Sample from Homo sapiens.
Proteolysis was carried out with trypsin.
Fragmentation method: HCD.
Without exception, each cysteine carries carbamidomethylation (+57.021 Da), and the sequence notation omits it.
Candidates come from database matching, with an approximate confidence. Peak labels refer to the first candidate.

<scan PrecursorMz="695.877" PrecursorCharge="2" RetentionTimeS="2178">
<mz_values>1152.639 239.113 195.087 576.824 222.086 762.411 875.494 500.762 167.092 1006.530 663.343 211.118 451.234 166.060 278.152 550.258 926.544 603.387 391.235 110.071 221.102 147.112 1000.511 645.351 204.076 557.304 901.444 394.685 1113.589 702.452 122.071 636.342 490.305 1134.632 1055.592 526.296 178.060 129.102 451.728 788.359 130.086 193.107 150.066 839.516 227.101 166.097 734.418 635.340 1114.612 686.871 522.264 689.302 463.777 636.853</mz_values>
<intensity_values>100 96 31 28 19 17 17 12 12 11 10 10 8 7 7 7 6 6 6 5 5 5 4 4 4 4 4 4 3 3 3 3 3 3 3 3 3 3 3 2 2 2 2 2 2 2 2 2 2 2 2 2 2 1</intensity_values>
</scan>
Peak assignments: 147.112 y1, 278.152 y2, 391.235 y3, 490.305 y4, 603.387 y5, 702.452 y6, 839.516 y7, 926.544 y8, 463.777 y8(2+), 1055.592 y9, 1152.639 y10, 576.824 y10(2+), 645.351 y11(2+), 239.113 b2, 689.302 b6, 788.359 b7, 394.685 b7(2+), 901.444 b8, 1000.511 b9, 500.762 b9(2+), 1113.589 b10, 557.304 b10(2+), 129.102 y1-H2O, 130.086 y1-NH3, 1134.632 y10-H2O, 636.342 y11-H2O(2+), 221.102 b2-H2O, 211.118 a2, 686.871 parent-H2O(2+), 227.101 PE internal, 550.258 PESHV internal, 663.343 PESHVL internal, 110.071 H immonium
Peptide: THPESHVLVLMK
Confidence: 0.99
Alternatives: nothing close
Formula: C62H103N17O17S
Monoisotopic mass: 1389.7439 Da
Explained intensity: 70%
Bonds covered: 11 of 11
From protein: Lactosylceramide 4-alpha-galactosyltransferase (A4GALT, Q9NPC4)
Measured neutral mass: 1389.739 Da
Residues the ladder does not order: none